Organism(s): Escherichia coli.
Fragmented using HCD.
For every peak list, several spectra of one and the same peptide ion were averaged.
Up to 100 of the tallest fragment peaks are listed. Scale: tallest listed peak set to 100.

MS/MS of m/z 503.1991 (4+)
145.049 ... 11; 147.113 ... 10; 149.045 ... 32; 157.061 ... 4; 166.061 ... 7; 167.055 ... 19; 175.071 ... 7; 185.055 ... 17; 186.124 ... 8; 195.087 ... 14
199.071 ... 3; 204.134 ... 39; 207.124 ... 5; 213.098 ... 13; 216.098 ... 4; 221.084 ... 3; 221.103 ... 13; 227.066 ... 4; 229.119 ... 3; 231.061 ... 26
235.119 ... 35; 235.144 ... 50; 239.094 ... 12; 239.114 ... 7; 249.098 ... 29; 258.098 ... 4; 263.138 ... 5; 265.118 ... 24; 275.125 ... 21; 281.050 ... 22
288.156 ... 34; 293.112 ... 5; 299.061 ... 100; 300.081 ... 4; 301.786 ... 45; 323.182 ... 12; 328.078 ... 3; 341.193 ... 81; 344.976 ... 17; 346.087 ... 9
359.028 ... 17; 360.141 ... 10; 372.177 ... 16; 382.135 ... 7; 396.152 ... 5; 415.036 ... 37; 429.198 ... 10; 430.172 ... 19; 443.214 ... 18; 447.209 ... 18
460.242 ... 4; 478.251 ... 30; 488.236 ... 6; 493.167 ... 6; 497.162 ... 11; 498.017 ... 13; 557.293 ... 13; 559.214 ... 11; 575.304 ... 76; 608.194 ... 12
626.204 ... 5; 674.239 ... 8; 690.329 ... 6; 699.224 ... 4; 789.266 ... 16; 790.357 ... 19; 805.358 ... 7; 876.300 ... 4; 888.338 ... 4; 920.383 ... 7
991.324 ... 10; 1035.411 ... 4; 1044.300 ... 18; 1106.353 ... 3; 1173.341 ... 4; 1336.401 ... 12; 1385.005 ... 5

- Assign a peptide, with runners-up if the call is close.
  VYEHEDDSDDDDPHHGK
Chance of being right: 99%

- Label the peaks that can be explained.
  147.113 → y1
186.124 → y2-H2O
204.134 → y2
235.144 → a2
263.138 → b2
288.156 → y5^2
323.182 → y3-H2O
341.193 → y3
346.087 → internal DDD
372.177 → internal PHH
382.135 → internal HED
396.152 → internal EHE
429.198 → internal PHHG
430.172 → internal YEH
460.242 → y4-H2O
478.251 → y4
497.162 → internal HEDD
559.214 → internal YEHE
575.304 → y5
690.329 → y6
805.358 → y7
888.338 → b7
920.383 → y8
1035.411 → y9

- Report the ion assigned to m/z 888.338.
  Identity of m/z 888.338: b7 - the first 7 residues (VYEHEDD), charge 1+.